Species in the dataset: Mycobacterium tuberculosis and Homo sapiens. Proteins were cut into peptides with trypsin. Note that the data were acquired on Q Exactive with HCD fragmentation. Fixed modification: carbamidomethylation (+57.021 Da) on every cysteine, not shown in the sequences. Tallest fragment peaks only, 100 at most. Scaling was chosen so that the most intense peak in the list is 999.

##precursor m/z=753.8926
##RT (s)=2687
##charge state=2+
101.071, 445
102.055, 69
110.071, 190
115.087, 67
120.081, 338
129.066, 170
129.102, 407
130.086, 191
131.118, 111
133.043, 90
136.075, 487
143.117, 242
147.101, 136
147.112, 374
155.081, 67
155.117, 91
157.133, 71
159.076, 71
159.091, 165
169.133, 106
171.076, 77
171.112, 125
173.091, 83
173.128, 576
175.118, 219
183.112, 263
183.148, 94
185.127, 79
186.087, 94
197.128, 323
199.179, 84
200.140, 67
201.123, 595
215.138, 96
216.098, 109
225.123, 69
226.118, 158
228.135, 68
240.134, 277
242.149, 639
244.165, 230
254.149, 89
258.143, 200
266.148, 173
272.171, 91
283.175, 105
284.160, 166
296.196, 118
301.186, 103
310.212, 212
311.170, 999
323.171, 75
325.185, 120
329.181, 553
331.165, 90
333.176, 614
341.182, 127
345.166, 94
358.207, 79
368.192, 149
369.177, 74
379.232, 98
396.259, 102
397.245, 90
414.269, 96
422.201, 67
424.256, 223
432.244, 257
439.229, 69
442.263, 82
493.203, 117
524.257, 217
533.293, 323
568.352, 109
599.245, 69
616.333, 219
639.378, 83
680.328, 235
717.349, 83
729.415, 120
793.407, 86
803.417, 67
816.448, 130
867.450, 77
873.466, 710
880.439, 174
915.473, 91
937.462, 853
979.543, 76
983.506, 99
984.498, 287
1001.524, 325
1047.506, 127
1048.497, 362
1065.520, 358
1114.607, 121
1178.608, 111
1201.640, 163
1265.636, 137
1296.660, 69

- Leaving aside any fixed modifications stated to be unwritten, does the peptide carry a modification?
  Yes - oxidation on M10.

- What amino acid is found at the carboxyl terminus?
  Lysine (K).

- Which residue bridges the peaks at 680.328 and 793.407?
  The residue mass of leucine or isoleucine (L/I) is 113.084, which matches the gap of 113.079.

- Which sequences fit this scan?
  GALSLQGSIM(ox)TVGEK
Confidence: 0.99
Other candidates: nothing close

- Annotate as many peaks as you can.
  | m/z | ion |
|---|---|
| 311.17 | b4-H2O |
| 937.46 | y9 |
| 873.47 | y9-CH4SO |
| 242.15 | b3 |
| 333.18 | y3 |
| 329.18 | b4 |
| 101.07 | a2 |
| 129.10 | y1-H2O |
| 147.11 | y1 |
| 1048.50 | y10-NH3 |
| 1065.52 | y10 |
| 1001.52 | y10-CH4SO |
| 533.29 | y5 |
| 432.24 | y4 |
| 680.33 | y6 |
| 424.26 | b5-H2O |
| 616.33 | y6-CH4SO |
| 524.26 | y10-H2O²⁺ |
| 258.14 | y2-H2O |
| 130.09 | y1-NH3 |
| 880.44 | y8 |
| 129.07 | b2 |
| 1201.64 | y12-CH4SO |
| 1265.64 | y12 |
| 816.45 | y8-CH4SO |
| 1047.51 | y10-H2O |
| 1114.61 | y11-CH4SO |
| 729.42 | y7-CH4SO |
| 1178.61 | y11 |
| 301.19 | a4 |
| 414.27 | a5 |
| 793.41 | y7 |
| 442.26 | b5 |
| 102.06 | imm E |